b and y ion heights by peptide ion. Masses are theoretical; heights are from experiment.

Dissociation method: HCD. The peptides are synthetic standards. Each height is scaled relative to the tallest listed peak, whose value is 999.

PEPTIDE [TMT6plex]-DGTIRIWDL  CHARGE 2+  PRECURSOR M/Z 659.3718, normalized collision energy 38
132.102 [36] (y1)
247.129 [84] (y2)
345.197 [337] (b1)
386.729 [445] (b5^2)
402.219 [48] (b2)
433.208 [36] (y3)
443.271 [84] (b6^2)
503.266 [397] (b3)
536.311 [144] (b7^2)
593.825 [999] (b8^2)
616.350 [156] (b4)
702.393 [36] (y5)
815.477 [36] (y6)
885.536 [12] (b6)
916.525 [24] (y7)
973.547 [301] (y8)

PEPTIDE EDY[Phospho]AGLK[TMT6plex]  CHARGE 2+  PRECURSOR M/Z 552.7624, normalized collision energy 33
245.077 [100] (b2)
376.276 [839] (y1)
488.106 [130] (b3)
489.360 [270] (y2)
546.381 [999] (y3)
616.165 [20] (b5)
617.418 [390] (y4)
860.448 [80] (y5)

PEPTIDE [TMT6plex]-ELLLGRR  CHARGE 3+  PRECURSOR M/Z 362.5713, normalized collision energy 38
175.119 [649] (y1)
194.624 [20] (y3^2)
251.166 [70] (y4^2)
307.708 [70] (y5^2)
331.220 [190] (y2)
359.213 [999] (b1)
364.250 [170] (y6^2)
388.242 [140] (y3)
456.297 [30] (b6^2)
472.297 [779] (b2)
501.326 [110] (y4)
585.381 [220] (b3)
614.410 [30] (y5)
698.465 [20] (b4)
727.494 [20] (y6)

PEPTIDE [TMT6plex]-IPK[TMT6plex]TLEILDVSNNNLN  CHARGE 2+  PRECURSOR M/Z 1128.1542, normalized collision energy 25
343.254 [410] (b1)
474.231 [30] (y4)
588.274 [50] (y5)
675.306 [160] (y6)
683.957 [80] (b8^2)
741.471 [400] (b9^2)
774.374 [120] (y7)
791.005 [230] (b10^2)
797.565 [50] (b3)
834.521 [80] (b11^2)
889.401 [40] (y8)
891.542 [100] (b12^2)
898.613 [20] (b4)
948.564 [260] (b13^2)
957.031 [100] (y15^2)
1002.485 [50] (y9)
1005.585 [629] (b14^2)
1011.697 [40] (b5)
1062.127 [999] (b15^2)
1140.739 [70] (b6)
1253.823 [60] (b7)
1366.907 [70] (b8)
1481.934 [70] (b9)
1581.003 [50] (b10)

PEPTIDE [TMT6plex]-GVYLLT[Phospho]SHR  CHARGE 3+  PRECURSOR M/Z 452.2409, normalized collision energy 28
156.593 [20] (y2^2)
175.119 [90] (y1)
200.109 [50] (y3^2)
287.192 [10] (b1)
312.178 [70] (y2)
347.158 [20] (y5^2)
386.260 [360] (b2)
399.210 [170] (y3)
403.700 [10] (y6^2)
549.323 [999] (b3)
580.224 [40] (y4)
662.407 [669] (b4)
693.308 [30] (y5)
775.492 [30] (b5)
806.392 [10] (y6)